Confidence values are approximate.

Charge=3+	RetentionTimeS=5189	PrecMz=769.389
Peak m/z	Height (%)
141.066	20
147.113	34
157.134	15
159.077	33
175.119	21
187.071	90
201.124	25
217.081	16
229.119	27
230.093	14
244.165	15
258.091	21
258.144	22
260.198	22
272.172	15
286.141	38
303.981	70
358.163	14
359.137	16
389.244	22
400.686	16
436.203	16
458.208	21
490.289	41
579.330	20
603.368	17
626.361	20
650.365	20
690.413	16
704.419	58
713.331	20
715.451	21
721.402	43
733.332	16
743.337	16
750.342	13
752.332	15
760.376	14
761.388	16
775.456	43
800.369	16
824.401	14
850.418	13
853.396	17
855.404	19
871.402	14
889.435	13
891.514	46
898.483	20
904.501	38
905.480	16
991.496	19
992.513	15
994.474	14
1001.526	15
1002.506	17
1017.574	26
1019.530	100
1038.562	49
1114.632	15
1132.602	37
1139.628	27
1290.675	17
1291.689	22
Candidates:
* GEVPC[Carbamidomethyl]TVTTASALDEATLTELK (near certain, 99%)
Mods: carbamidomethylation on C5; Matched intensity: 50%; Bond coverage: 14 of 21; From protein: ATP synthase peripheral stalk subunit OSCP, mitochondrial (ATP5PO, P13621); Organism: Bos taurus; Neutral mass: 2305.145 Da
Assigned peaks: 1019.53 y9; 187.07 b2; 704.42 y6; 775.46 y7; 490.29 y4; 286.14 b3; 904.50 y8; 1132.60 y10; 147.11 y1; 159.08 a2; 229.12 internal-EV; 201.12 internal-TV; 1291.69 y12 13C; 258.14 a3; 260.20 y2; 389.24 y3; 458.21 internal-VPC[Carbamidomethyl]T; 258.09 internal-PC[Carbamidomethyl]; 1002.51 y9-NH3; 1290.68 y12; 603.37 y5; 743.34 b7; 359.14 internal-PC[Carbamidomethyl]T; 1001.53 y9-H2O; 358.16 internal-LDE

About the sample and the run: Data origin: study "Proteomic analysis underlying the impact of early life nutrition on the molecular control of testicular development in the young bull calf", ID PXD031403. Sample organism: Bos taurus. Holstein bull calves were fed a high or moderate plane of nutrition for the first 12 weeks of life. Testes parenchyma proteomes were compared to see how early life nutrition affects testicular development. Conditions of this sample: material: testes parenchyma. Digestion protease: trypsin. Tandem mass spectra were obtained on Q Exactive by means of HCD fragmentation.